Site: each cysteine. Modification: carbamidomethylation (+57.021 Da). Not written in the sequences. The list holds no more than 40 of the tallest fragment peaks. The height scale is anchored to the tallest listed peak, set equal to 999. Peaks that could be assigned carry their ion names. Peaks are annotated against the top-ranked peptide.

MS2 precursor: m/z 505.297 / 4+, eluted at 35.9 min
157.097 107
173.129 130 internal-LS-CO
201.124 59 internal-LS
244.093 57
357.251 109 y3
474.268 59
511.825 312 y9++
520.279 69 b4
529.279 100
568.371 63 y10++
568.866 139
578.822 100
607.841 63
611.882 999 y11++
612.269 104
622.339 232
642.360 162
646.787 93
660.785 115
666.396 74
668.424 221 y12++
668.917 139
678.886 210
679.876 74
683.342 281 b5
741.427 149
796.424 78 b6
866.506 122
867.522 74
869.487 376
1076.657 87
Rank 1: VKEYYLSLARPLVEPLK (0.90)
Modified residues: none
Share of listed intensity explained: 47%
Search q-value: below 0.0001
Protein match: HTH tetR-type domain-containing protein (FEAC_06710, A0A0D8FYN1)
Residues: 127-143
Protein's organism: Ferrimicrobium acidiphilum
Measured neutral mass: 2017.159 Da
Order not fixed by the main ion series: V1-Y4, A9-E14, P15-K17

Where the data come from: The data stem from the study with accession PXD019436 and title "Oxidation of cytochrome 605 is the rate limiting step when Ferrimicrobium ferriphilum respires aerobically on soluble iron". Derived from Ferrimicrobium acidiphilum DSM 19497. Sample details: strain: DSM 19497; material: cells. The protease used was trypsin. Spectra were acquired by HCD fragmentation; the instrument was Orbitrap Fusion.